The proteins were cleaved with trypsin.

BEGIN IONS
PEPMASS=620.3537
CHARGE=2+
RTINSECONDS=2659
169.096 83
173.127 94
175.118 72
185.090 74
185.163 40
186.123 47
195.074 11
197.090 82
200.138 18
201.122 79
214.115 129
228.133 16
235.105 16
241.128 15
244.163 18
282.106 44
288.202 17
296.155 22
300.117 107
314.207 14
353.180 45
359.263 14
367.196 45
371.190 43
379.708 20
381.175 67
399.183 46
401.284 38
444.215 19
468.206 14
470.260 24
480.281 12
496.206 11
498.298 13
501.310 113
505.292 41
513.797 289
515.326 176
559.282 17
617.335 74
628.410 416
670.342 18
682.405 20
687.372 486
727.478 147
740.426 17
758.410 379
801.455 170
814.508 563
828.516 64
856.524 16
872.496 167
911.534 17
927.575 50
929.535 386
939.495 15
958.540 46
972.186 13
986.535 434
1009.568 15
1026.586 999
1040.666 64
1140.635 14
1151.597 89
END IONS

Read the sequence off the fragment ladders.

At charge 2+, a precursor m/z of 620.3537 gives a neutral mass of 1238.693 Da.

The y ladder begins at 19.018 (water plus a proton) and is read from the C-terminus:
y1 175.118: +156.100 = R
y2 288.202: +113.084 = L/I
y3 401.284: +113.082 = L/I
y4 515.326: +114.042 = N
y5 628.410: +113.084 = L/I
y6 727.478: +99.068 = V
y7 814.508: +87.030 = S
y8 929.535: +115.027 = D
y9 1026.586: +97.051 = P
y10 1140.635: +114.049 = N
MH+ - last y ion: 99.07 = V

The matching peptide is VNPDSVLNLLR; 1238.698 Da is its calculated mass. Note that the steps do not separate L from I.

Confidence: very strong
Fragment assignments: 175.118: y1; 186.123: a2; 197.090: b2-NH3; 200.138: internal LN-CO; 214.115: b2; 228.133: internal LN; 282.106: internal PDS-H2O; 288.202: y2; 300.117: internal PDS; 399.183: internal PDSV; 401.284: y3; 498.298: y4-NH3; 513.797: y9^2; 515.326: y4; 628.410: y5; 727.478: y6; 814.508: y7; 929.535: y8; 1009.568: y9-NH3; 1026.586: y9; 1140.635: y10